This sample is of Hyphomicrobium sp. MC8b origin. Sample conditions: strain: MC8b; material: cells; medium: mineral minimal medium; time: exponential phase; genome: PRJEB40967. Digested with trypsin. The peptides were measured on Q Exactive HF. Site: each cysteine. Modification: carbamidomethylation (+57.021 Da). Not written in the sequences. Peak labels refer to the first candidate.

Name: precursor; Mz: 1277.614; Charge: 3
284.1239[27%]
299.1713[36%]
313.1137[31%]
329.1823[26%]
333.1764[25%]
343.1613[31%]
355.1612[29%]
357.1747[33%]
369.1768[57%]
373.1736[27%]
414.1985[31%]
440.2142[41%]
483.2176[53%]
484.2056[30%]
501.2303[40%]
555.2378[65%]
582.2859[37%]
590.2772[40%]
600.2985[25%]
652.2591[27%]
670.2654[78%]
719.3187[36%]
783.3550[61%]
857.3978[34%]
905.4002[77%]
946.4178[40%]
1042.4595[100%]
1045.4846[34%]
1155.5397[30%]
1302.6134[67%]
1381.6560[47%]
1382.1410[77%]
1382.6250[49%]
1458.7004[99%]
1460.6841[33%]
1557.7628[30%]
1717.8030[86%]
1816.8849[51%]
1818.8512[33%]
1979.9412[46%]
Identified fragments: y(3) (333.1764) | y(6) (590.2772) | y(7) (719.3187) | y(8) (905.4002) | y(9) (1042.4595) | y(10) (1155.5397) | y(11) (1302.6134) | y(13) (1458.7004) | y(14) (1557.7628) | y(15) (1717.8030) | y(16) (1816.8849) | y(17) (1979.9412) | b(3) (299.1713) | b(4) (414.1985) | b(5) (501.2303) | b(6) (600.2985) | b(9) (857.3978) | b(5)-H2O (483.2176) | b(5)-NH3 (484.2056) | b(6)-H2O (582.2859) | b(8)-NH3 (783.3550) | int(VQD) (343.1613) | int(VAEG) (357.1747) | int(PAAE) (369.1768) | int(DSVA) (373.1736) | int(PAAEA) (440.2142) | int(PAAEAD) (555.2378)
Hits: {"AVQDSVAEGVIPAAEADDIYVCVGVFIHWEAADDAK": "confident"}
Modifications: only the fixed ones | Molecular formula: C170H256N42O57S | Cleavages seen: 17 of 35 | Stretches of unproven order: A1-Q3, A7-G9, V10-I19, G24-V25, A31-D33, D34-K36